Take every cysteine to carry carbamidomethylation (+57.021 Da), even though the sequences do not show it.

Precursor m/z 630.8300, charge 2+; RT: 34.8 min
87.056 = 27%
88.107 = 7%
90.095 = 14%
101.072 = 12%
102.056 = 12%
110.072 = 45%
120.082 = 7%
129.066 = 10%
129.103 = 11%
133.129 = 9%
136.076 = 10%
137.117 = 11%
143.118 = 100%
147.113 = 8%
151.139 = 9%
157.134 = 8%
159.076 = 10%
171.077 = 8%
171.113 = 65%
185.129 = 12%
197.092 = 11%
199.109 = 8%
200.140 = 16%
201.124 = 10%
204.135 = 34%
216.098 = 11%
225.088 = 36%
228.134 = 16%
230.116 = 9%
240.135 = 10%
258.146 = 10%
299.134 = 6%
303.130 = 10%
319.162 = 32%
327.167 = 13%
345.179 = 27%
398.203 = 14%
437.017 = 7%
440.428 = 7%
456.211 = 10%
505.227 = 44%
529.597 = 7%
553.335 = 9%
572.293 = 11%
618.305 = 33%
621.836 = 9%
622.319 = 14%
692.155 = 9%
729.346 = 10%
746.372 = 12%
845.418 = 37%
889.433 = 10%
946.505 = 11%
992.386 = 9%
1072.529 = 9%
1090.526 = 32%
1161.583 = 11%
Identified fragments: 147.113: y1 +K, 204.135: y2 +G, 319.162: y3 +N[Deamidated], 505.227: y5 +GE, 618.305: y6 +L, 746.372: y7 +Q, 1161.583: y12, 171.113: b2 +VA, 258.146: b3 +S, 129.103: y1-H2O, 729.346: y7-NH3, 1072.529: y11-H2O, 572.293: y12-H2O++, 240.135: b3-H2O, 398.203: b5-H2O, 143.118: a2, 622.319: p-NH3++, 159.076: internal AS, 200.140: internal VQ-CO, 201.124: internal TV, 216.098: internal ASG, 228.134: internal VQ, 345.179: internal SGTV, 101.072: immonium Q, 102.056: immonium E
Candidate: VASGTVQLGEN[Deamidated]GK
Match confidence: 99%
Chemical formula: C52H89N15O21 | Calculated monoisotopic mass: 1259.6357 Da | Bond coverage: 9 of 12 | Source protein: Trifunctional purine biosynthetic protein adenosine-3 (GART, P22102) | Order not shown by the fragments: G4-V6, G9-E10

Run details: Taxon: Homo sapiens. Experimental condition: material: cultured cells; fraction: HILIC fraction 12. Fragmentation = HCD.